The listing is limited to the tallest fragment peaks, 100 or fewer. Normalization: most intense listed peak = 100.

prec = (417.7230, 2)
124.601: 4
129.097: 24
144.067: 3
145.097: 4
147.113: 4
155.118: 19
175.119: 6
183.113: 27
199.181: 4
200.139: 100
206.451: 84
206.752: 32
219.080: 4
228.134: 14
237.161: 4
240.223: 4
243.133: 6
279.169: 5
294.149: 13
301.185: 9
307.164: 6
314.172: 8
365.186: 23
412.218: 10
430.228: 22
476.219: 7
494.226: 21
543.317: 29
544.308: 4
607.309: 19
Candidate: NLIEAM(ox)K 0.99
Calculated mass: 833.4317 Da; Bond coverage: 5 of 6; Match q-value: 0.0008; Source protein: Rubrerythrin diiron-binding domain-containing protein (PF1196, Q8U1L0); Protein positions: 96-102; Taxon: Pyrococcus furiosus; Measured neutral mass: 833.431 Da
Fragment assignments:
y1: 147.11
a2: 200.14
b2: 228.13
y2: 294.15
y3-CH4SO: 301.19
IEA internal: 314.17
y3: 365.19
y4-CH4SO: 430.23
y4-H2O: 476.22
y4: 494.23
y5-CH4SO: 543.32
y5: 607.31

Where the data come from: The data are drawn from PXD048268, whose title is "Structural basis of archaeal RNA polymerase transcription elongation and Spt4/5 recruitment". Species of origin: Pyrococcus furiosus. Recorded for this sample: strain: HisOnly; material: His-tag affinity eluate from cell lysate; genotype: plasmid expressing 6xHis-tag only; treatment: pulldown bait: His-tag only (control); time: 12 hours growth; medium: half-strength SME with yeast extract, peptone, pyruvate; setting: 95 °C, anaerobic. The proteins underwent trypsin digestion. Which instrument? Q Exactive HF.